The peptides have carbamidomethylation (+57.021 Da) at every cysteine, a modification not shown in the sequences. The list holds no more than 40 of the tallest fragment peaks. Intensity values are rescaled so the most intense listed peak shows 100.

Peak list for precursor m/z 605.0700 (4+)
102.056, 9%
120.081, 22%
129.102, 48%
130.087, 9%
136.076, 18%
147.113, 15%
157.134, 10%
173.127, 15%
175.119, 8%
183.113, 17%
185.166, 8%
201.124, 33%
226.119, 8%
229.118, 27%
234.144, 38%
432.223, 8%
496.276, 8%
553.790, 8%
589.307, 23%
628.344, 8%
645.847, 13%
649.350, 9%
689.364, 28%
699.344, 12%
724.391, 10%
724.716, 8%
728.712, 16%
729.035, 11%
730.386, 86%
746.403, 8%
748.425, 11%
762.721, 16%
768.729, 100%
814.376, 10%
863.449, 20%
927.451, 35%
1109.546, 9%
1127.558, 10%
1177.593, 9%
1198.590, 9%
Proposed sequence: LDGVQLEGDLSLADKDVTAKDSK - 90%
Mods: none
Calculated monoisotopic mass: 2416.2333 Da
Mass error: +7.3 ppm
Intensity explained: 74%
Species: Homo sapiens
Neutral mass: 2416.251 Da
Order taken from the database: G3-D9, T18-D21
Matched peaks:
768.729 → y22 3+
730.386 → y21 3+
129.102 → y1-H2O
234.144 → y2
927.451 → b9
201.124 → a2
689.364 → y13 2+
229.118 → b2
589.307 → y11 2+
863.449 → y8
728.712 → b21 3+
147.113 → y1
645.847 → y12 2+
748.425 → y7
1127.558 → b11
1177.593 → y11
1109.546 → b11-H2O
130.087 → y1-NH3
649.350 → y6
102.056 → imm. E
432.223 → y8 2+
496.276 → y9 2+
553.790 → y10 2+

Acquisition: Sample source (organism): Homo sapiens. Sample conditions: strain: HCC1143; material: cells; extract: HLA class I bound peptides (immunoprecipitation); method: Q Exactive. Ion dissociation was performed by HCD.